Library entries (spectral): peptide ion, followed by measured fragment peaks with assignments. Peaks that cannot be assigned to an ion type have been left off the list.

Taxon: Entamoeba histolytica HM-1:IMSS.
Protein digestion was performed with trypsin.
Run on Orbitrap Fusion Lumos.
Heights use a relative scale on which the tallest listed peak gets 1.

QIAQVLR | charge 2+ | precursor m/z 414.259
101.071 | 0.12 "a1"
158.092 | 0.03 "y1-NH3"
175.119 | 0.31 "y1"
200.103 | 0.15 "int AQ"
214.155 | 0.26 "a2"
224.139 | 0.10 "b2-H2O"
225.123 | 0.05 "b2-NH3"
242.150 | 0.03 "b2"
271.177 | 0.05 "y2-NH3"
288.203 | 0.16 "y2"
296.160 | 0.05 "b3-NH3"
299.171 | 0.05 "int AQV"
313.186 | 0.04 "b3"
387.271 | 0.27 "y3"
405.253 | 0.51 "precursor-H2O++"
423.235 | 0.03 "b4-H2O"
498.303 | 0.14 "y4-NH3"
515.330 | 0.22 "y4"
522.303 | 0.05 "b5-H2O"
569.340 | 0.09 "y5-NH3"
586.367 | 1.00 "y5"
699.451 | 0.09 "y6"
Match confidence: near certain, 99%

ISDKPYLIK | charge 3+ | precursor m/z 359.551
129.102 | 1.00 "y1-H2O"
130.086 | 0.31 "y1-NH3"
136.076 | 0.61 "Imm-Y"
147.113 | 0.62 "y1"
173.128 | 0.09 "a2"
201.123 | 0.12 "b2"
260.197 | 0.23 "y2"
373.281 | 0.10 "y3"
374.207 | 0.25 "int PYL"
381.250 | 0.09 "y6++"
482.279 | 0.16 "y8++"
633.396 | 0.37 "y5"
704.360 | 0.13 "b6"
Match confidence: near certain, 99%

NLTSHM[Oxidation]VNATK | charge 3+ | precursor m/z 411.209
129.102 | 0.96 "y1-H2O"
130.086 | 0.58 "y1-NH3"
147.113 | 0.98 "y1"
200.140 | 1.00 "a2"
248.161 | 0.49 "y2"
376.704 | 0.33 "y7-CH4SO++"
408.703 | 0.32 "y7++"
433.240 | 0.38 "y4"
452.226 | 0.26 "y8++"
502.745 | 0.33 "y9++"
615.346 | 0.46 "y6-CH4SO"
679.344 | 0.38 "y6"
Match confidence: near certain, 99%